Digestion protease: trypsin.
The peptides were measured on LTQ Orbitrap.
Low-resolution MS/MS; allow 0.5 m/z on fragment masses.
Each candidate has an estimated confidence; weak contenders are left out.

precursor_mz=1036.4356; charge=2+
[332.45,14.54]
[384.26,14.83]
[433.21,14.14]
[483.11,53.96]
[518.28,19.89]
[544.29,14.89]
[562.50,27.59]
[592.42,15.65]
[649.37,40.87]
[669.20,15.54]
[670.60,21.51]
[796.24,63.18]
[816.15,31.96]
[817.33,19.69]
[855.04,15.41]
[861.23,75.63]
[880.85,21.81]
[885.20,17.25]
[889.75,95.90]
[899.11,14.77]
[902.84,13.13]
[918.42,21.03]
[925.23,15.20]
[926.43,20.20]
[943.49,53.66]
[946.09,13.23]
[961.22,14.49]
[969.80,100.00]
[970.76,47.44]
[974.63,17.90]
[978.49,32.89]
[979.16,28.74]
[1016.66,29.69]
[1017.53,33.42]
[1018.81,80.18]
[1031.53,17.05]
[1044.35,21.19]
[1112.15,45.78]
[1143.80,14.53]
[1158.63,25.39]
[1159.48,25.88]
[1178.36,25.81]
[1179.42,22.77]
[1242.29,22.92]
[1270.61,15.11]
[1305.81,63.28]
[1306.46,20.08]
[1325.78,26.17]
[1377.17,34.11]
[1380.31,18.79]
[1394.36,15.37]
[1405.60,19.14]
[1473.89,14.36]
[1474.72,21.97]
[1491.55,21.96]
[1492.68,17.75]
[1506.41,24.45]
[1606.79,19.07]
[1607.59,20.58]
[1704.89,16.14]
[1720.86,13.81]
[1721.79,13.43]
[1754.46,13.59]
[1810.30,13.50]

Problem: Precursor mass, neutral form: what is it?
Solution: Applying (m/z − 1.00728) × 2 yields 2070.857 Da.

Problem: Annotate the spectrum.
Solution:
y4+: 332.45
y5+ +T: 433.21
y6+ +E: 562.50
y7+ +S: 649.37
y8+ +F: 796.24
y9+ +F: 943.49
y10+ +T: 1044.35
y11+ +N: 1158.63
y12+ +F: 1305.81
y14+ +DA: 1491.55
y15+ +D: 1606.79
y17+ +GG: 1720.86
y17++: 861.23
y18++ +G: 889.75
y19++ +I: 946.09
y6-H2O+: 544.29
y9-NH3+: 926.43
y14-NH3+: 1474.72
b6-H3PO4+: 483.11
b8-H3PO4+: 669.20
b11-H3PO4+: 1031.53
b13-H3PO4+: 1325.78
b13-H2O+: 1405.60
y15+ isotope: 1607.59
y17+ isotope: 1721.79

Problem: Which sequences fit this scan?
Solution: T(ph)IGGGDDAFNTFFSETGAGK (confident, 99%)

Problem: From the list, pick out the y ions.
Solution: y4, y5, y6, y7, y8, y9, y10, y11, y12, y14, y15, y17, y18 and y19.

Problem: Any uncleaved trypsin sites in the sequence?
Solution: Missed sites: 0.

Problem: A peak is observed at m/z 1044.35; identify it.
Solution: Assignment for m/z 1044.35: y10+, i.e. the last 10 residues (TFFSETGAGK), charge 1+.